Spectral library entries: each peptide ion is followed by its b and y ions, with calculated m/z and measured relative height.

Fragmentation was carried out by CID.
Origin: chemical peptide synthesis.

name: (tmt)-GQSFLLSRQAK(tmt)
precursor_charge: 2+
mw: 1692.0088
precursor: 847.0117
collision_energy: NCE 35
ions:
  - [287.192, 21, "b1"]
  - [376.276, 86, "y1"]
  - [415.250, 21, "b2"]
  - [447.313, 21, "y2"]
  - [502.282, 43, "b3"]
  - [522.840, 14, "y7²⁺"]
  - [559.830, 14, "b8²⁺"]
  - [575.371, 64, "y3"]
  - [596.374, 29, "y8²⁺"]
  - [623.859, 57, "b9²⁺"]
  - [639.890, 21, "y9²⁺"]
  - [649.351, 71, "b4"]
  - [659.377, 36, "b10²⁺"]
  - [731.473, 21, "y4"]
  - [762.435, 100, "b5"]
  - [818.505, 64, "y5"]
  - [875.519, 86, "b6"]
  - [931.589, 71, "y6"]
  - [962.551, 43, "b7"]
  - [1044.673, 50, "y7"]
  - [1118.652, 21, "b8"]
  - [1191.741, 57, "y8"]
  - [1246.711, 14, "b9"]
  - [1278.773, 43, "y9"]
  - [1317.748, 79, "b10"]
  - [1406.832, 29, "y10"]

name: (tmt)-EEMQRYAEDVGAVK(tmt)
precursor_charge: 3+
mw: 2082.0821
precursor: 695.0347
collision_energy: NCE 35
ions:
  - [359.213, 11, "b1"]
  - [376.276, 56, "y1"]
  - [452.231, 33, "b5²⁺"]
  - [473.774, 4, "y7²⁺"]
  - [475.344, 30, "y2"]
  - [488.255, 30, "b2"]
  - [509.293, 4, "y8²⁺"]
  - [533.763, 11, "b6²⁺"]
  - [546.381, 26, "y3"]
  - [569.282, 19, "b7²⁺"]
  - [603.403, 78, "y4"]
  - [619.296, 33, "b3"]
  - [633.803, 96, "b8²⁺"]
  - [668.875, 22, "y10²⁺"]
  - [702.471, 100, "y5"]
  - [732.904, 7, "y11²⁺"]
  - [740.851, 37, "b10²⁺"]
  - [747.354, 22, "b4"]
  - [769.361, 30, "b11²⁺"]
  - [798.424, 41, "y12²⁺"]
  - [804.880, 48, "b12²⁺"]
  - [817.498, 33, "y6"]
  - [854.414, 26, "b13²⁺"]
  - [862.946, 22, "y13²⁺"]
  - [946.541, 11, "y7"]
  - [1017.578, 7, "y8"]
  - [1180.641, 7, "y9"]
  - [1381.625, 7, "b9"]

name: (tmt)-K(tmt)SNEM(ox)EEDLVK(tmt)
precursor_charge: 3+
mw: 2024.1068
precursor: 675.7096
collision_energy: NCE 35
ions:
  - [376.276, 80, "y1"]
  - [459.276, 40, "b4²⁺"]
  - [475.344, 60, "y2"]
  - [588.428, 100, "y3"]
  - [597.315, 20, "b6²⁺"]
  - [661.837, 40, "b7²⁺"]
  - [703.455, 40, "y4"]
  - [719.850, 100, "y10²⁺"]
  - [775.892, 40, "b9²⁺"]
  - [825.426, 60, "b10²⁺"]
  - [832.498, 20, "y5"]

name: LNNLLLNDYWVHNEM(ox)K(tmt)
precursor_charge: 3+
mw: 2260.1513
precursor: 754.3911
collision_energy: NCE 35
ions:
  - [228.134, 3, "b2"]
  - [342.177, 8, "b3"]
  - [376.276, 22, "y1"]
  - [452.231, 8, "y5²⁺"]
  - [455.261, 9, "b4"]
  - [501.766, 5, "y6²⁺"]
  - [523.311, 9, "y2"]
  - [568.345, 12, "b5"]
  - [594.805, 11, "y7²⁺"]
  - [652.354, 11, "y3"]
  - [676.337, 26, "y8²⁺"]
  - [681.429, 11, "b6"]
  - [733.850, 81, "y9²⁺"]
  - [766.397, 7, "y4"]
  - [790.872, 84, "y10²⁺"]
  - [795.472, 3, "b7"]
  - [805.410, 5, "b13²⁺"]
  - [847.414, 99, "y11²⁺"]
  - [869.931, 5, "b14²⁺"]
  - [903.956, 100, "y12²⁺"]
  - [910.499, 5, "b8"]
  - [943.449, 8, "b15²⁺"]
  - [960.498, 19, "y13²⁺"]
  - [1002.524, 3, "y6"]
  - [1017.519, 24, "y14²⁺"]
  - [1073.563, 1, "b9"]
  - [1074.541, 4, "y15²⁺"]
  - [1259.642, 1, "b10"]
  - [1351.667, 9, "y8"]
  - [1580.736, 3, "y10"]

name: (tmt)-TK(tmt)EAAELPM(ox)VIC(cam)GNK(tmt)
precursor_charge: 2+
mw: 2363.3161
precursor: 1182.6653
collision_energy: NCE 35
ions:
  - [376.276, 10, "y1"]
  - [490.319, 5, "y2"]
  - [547.340, 23, "y3"]
  - [601.363, 5, "b7²⁺"]
  - [649.890, 2, "b8²⁺"]
  - [688.476, 15, "b2"]
  - [703.373, 2, "y10²⁺"]
  - [707.371, 49, "y4"]
  - [723.407, 4, "b9²⁺"]
  - [738.891, 1, "y11²⁺"]
  - [772.942, 3, "b10²⁺"]
  - [817.518, 40, "b3"]
  - [820.455, 27, "y5"]
  - [829.484, 3, "b11²⁺"]
  - [838.931, 5, "y13²⁺"]
  - [888.555, 22, "b4"]
  - [919.523, 11, "y6"]
  - [938.010, 6, "b13²⁺"]
  - [959.593, 30, "b5"]
  - [1017.560, 7, "y14²⁺"]
  - [1088.635, 100, "b6"]
  - [1163.611, 66, "y8"]
  - [1201.719, 98, "b7"]
  - [1276.695, 28, "y9"]
  - [1298.772, 7, "b8"]
  - [1405.738, 10, "y10"]
  - [1445.807, 3, "b9"]
  - [1476.775, 7, "y11"]
  - [1544.876, 15, "b10"]
  - [1547.812, 15, "y12"]
  - [1657.960, 26, "b11"]
  - [1676.855, 5, "y13"]
  - [1817.991, 10, "b12"]
  - [1875.012, 1, "b13"]
  - [1989.055, 11, "b14"]

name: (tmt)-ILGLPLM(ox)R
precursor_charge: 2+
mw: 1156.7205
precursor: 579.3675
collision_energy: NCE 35
ions:
  - [343.254, 67, "b1"]
  - [456.338, 33, "b2"]
  - [626.444, 100, "b4"]
  - [815.481, 67, "y7"]

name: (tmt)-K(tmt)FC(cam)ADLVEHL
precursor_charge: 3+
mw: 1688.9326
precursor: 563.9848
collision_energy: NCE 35
ions:
  - [249.140, 2, "y4²⁺"]
  - [269.161, 5, "y2"]
  - [294.218, 1, "b1²⁺"]
  - [398.203, 2, "y3"]
  - [540.799, 26, "b5²⁺"]
  - [552.263, 1, "y9²⁺"]
  - [597.341, 17, "b6²⁺"]
  - [610.356, 2, "y5"]
  - [646.875, 28, "b7²⁺"]
  - [711.397, 100, "b8²⁺"]
  - [779.926, 6, "b9²⁺"]

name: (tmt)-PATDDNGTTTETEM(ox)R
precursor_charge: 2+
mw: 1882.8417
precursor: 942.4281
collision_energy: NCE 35
ions:
  - [614.335, 83, "b4"]
  - [729.362, 100, "b5"]
  - [1155.495, 50, "y10"]
  - [1270.522, 33, "y11"]
  - [1332.612, 33, "b11"]
  - [1562.702, 17, "b13"]

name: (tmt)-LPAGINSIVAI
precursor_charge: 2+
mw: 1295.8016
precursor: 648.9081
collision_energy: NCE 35
ions:
  - [302.207, 25, "y3"]
  - [343.254, 50, "b1"]
  - [681.450, 25, "b5"]
  - [882.525, 12, "b7"]
  - [954.562, 50, "y10"]
  - [995.609, 100, "b8"]
  - [1094.677, 25, "b9"]

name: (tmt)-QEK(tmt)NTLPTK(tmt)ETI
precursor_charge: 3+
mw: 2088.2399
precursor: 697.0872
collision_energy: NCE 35
ions:
  - [358.229, 4, "b1"]
  - [422.768, 5, "b3²⁺"]
  - [459.279, 10, "y6²⁺"]
  - [479.790, 15, "b4²⁺"]
  - [487.271, 8, "b2"]
  - [515.821, 1, "y7²⁺"]
  - [530.314, 60, "b5²⁺"]
  - [566.345, 2, "y8²⁺"]
  - [586.856, 100, "b6²⁺"]
  - [623.366, 1, "y9²⁺"]
  - [635.382, 2, "b7²⁺"]
  - [685.906, 10, "b8²⁺"]
  - [719.450, 4, "y4"]
  - [801.995, 15, "y10²⁺"]
  - [820.498, 4, "y5"]
  - [864.535, 1, "b9²⁺"]
  - [866.516, 9, "y11²⁺"]
  - [917.551, 84, "y6"]
  - [929.056, 1, "b10²⁺"]
  - [958.572, 12, "b4"]
  - [1030.635, 7, "y7"]
  - [1059.620, 2, "b5"]
  - [1131.682, 3, "y8"]
  - [1172.704, 8, "b6"]
  - [1245.725, 2, "y9"]

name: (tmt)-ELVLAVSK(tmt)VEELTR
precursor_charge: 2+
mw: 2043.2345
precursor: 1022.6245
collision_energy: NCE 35
ions:
  - [359.213, 36, "b1"]
  - [389.251, 13, "y3"]
  - [472.297, 68, "b2"]
  - [518.293, 29, "y4"]
  - [552.335, 6, "y7²⁺"]
  - [571.365, 67, "b3"]
  - [595.851, 7, "y8²⁺"]
  - [645.385, 6, "y9²⁺"]
  - [647.336, 15, "y5"]
  - [649.926, 3, "b8²⁺"]
  - [680.904, 13, "y10²⁺"]
  - [684.449, 66, "b4"]
  - [699.460, 9, "b9²⁺"]
  - [737.446, 12, "y11²⁺"]
  - [746.404, 26, "y6"]
  - [755.486, 71, "b5"]
  - [763.982, 18, "b10²⁺"]
  - [786.980, 8, "y12²⁺"]
  - [828.503, 31, "b11²⁺"]
  - [843.522, 38, "y13²⁺"]
  - [854.555, 45, "b6"]
  - [885.045, 30, "b12²⁺"]
  - [935.569, 43, "b13²⁺"]
  - [941.587, 20, "b7"]
  - [1103.662, 16, "y7"]
  - [1190.694, 87, "y8"]
  - [1289.763, 60, "y9"]
  - [1298.845, 13, "b8"]
  - [1360.800, 100, "y10"]
  - [1397.913, 24, "b9"]
  - [1473.884, 95, "y11"]
  - [1526.956, 29, "b10"]
  - [1572.952, 37, "y12"]
  - [1655.998, 16, "b11"]
  - [1686.036, 34, "y13"]
  - [1769.083, 7, "b12"]
  - [1870.130, 20, "b13"]

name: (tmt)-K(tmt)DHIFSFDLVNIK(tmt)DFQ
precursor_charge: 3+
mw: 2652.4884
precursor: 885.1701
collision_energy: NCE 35
ions:
  - [294.145, 1, "y2"]
  - [351.731, 23, "b2²⁺"]
  - [420.261, 8, "b3²⁺"]
  - [476.803, 18, "b4²⁺"]
  - [497.282, 2, "y6²⁺"]
  - [546.816, 2, "y7²⁺"]
  - [550.337, 16, "b5²⁺"]
  - [587.428, 6, "b1"]
  - [593.853, 9, "b6²⁺"]
  - [603.358, 4, "y8²⁺"]
  - [660.872, 3, "y9²⁺"]
  - [667.387, 11, "b7²⁺"]
  - [702.455, 18, "b2"]
  - [724.901, 100, "b8²⁺"]
  - [734.406, 6, "y10²⁺"]
  - [766.430, 32, "y4"]
  - [777.922, 5, "y11²⁺"]
  - [781.443, 73, "b9²⁺"]
  - [830.977, 60, "b10²⁺"]
  - [839.514, 14, "b3"]
  - [851.456, 11, "y12²⁺"]
  - [887.998, 6, "b11²⁺"]
  - [944.540, 29, "b12²⁺"]
  - [952.598, 4, "b4"]
  - [976.528, 9, "y14²⁺"]
  - [993.557, 33, "y6"]
  - [1034.041, 2, "y15²⁺"]
  - [1092.625, 26, "y7"]
  - [1099.666, 3, "b5"]
  - [1123.169, 6, "b13²⁺"]
  - [1180.683, 7, "b14²⁺"]
  - [1186.698, 2, "b6"]
  - [1205.709, 23, "y8"]
  - [1254.217, 13, "b15²⁺"]
  - [1320.736, 8, "y9"]
  - [1333.767, 1, "b7"]
  - [1467.804, 2, "y10"]
  - [1554.837, 3, "y11"]
  - [1660.946, 1, "b10"]
  - [1701.905, 4, "y12"]
  - [1952.048, 3, "y14"]